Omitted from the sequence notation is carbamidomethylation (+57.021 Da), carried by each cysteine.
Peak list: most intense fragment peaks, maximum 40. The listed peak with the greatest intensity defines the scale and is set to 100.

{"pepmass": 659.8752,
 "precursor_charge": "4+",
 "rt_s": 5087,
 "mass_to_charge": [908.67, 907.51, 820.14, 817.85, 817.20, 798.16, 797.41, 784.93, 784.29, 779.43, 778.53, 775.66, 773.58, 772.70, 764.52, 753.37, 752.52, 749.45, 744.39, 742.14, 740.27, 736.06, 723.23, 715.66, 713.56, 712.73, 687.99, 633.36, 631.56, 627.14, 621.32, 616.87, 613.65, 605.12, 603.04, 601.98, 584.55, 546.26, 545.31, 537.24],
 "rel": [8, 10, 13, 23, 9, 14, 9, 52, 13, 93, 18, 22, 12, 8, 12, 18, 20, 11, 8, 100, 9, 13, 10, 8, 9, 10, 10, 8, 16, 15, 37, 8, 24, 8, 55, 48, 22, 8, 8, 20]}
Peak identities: 537.24 [y4]; 603.04 [y10++]; 621.32 [y16+++]; 633.36 [y5-NH3]; 687.99 [y12++]; 742.14 [y19+++]; 752.52 [b14++ or y13++]; 779.43 [y6]; 907.51 [y7]
Match: DAVQSFQKTKEAVALLKEIKAYR
Confidence in the match: near certain
Formula: C119H198N32O35; Mass error: +0.7 ppm; Measured neutral mass: 2635.472 Da; Order taken from the database: D1-Q4, S5-Q7, K8-E11, A12-V13, A14-L16, E18-I19, K20-R23

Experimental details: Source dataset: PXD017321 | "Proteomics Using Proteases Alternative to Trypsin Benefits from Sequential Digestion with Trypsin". The specimen is from Schizosaccharomyces pombe OY26. Conditions of this sample: strain: oy26; material: whole cell lysate; extract: in-gel digest with AspN. Enzymatic digestion was performed using Asp-N. Note that the data were acquired on LTQ Orbitrap Elite with CID fragmentation. Fragment masses are of low resolution, good to about 0.5 m/z.